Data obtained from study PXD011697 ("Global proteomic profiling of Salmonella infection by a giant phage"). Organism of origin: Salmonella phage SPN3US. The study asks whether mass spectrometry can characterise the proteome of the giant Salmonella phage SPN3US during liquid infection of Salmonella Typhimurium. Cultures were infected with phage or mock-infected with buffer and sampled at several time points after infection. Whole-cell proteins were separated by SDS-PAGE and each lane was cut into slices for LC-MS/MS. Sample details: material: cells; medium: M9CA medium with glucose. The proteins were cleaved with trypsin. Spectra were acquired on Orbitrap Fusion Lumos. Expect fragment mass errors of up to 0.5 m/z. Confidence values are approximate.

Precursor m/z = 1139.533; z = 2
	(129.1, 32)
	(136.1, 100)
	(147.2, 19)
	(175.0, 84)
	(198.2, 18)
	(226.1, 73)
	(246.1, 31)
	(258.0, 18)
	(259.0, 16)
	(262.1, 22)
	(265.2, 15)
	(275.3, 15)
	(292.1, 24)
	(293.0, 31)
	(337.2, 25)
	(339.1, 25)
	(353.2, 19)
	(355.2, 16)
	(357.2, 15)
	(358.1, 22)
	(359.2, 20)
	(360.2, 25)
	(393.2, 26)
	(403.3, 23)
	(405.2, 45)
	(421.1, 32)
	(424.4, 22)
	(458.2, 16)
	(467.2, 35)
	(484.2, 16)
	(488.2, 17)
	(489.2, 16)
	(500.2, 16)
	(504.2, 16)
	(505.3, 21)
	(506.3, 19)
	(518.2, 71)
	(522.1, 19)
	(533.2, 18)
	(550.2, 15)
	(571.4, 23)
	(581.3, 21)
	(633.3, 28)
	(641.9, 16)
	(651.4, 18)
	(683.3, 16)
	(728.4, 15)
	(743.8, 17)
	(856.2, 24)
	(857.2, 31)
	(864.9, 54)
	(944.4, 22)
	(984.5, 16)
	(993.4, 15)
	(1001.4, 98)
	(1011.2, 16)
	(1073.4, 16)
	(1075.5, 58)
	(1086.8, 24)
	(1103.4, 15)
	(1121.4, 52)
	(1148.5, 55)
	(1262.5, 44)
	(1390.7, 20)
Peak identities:
175.0: y1
405.2: y3
518.2: y4
633.3: y5
857.2: y7
944.4: y8
1001.4: y9
1148.5: y10
1262.5: y11
1390.7: y12
864.9: y15^2
1075.5: y18^2
129.1: b2
292.1: b3
421.1: b4
550.2: b5
500.2: y4-H2O
984.5: y9-NH3
393.2: a4
522.1: a5
136.1: imm Y
Candidate: AGYEEPQLQNFGSSHDIMVR
Certainty: 0.99
Calculated mass: 2277.0484 Da
Intensity explained: 49%
Bonds covered: 14 of 19
Measured neutral mass: 2277.051 Da
Order taken from the database: A1-G2, P6-L8, S14-H15, M18-V19